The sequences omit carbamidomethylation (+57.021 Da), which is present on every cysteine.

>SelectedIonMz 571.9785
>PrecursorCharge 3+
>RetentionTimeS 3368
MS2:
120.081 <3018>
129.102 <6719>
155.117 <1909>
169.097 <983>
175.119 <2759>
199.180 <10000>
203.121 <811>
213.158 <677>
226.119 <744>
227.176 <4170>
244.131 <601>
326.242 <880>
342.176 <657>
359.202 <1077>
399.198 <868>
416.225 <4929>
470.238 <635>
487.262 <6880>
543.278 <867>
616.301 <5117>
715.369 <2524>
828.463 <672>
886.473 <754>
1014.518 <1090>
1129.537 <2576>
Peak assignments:
175.119  y1 +R
359.202  y3 +PS
416.225  y4 +G
487.262  y5 +A
244.131  y5^2
616.301  y6 +E
715.369  y7 +V
828.463  y8 +I
1014.518  y10 +GE
1129.537  y11 +D
227.176  b2 +II
326.242  b3 +V
886.473  b8
342.176  y3-17
399.198  y4-17
470.238  y5-17
199.180  a2
213.158  int. IV
226.119  int. AGP
Rank 1: IIVMKDGEIVEAGPSR
Posterior probability: 0.99
Also possible: none close
Modifications: none
Precursor error: +0.3 ppm
Bond coverage: 11 of 15
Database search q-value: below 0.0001

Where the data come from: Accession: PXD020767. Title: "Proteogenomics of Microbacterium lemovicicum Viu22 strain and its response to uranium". The sample material stems from Microbacterium sp. LEw-1055. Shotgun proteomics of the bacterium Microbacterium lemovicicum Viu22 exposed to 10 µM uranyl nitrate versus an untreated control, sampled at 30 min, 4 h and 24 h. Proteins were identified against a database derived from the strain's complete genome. Protein cleavage by trypsin. Instrument: Q Exactive HF.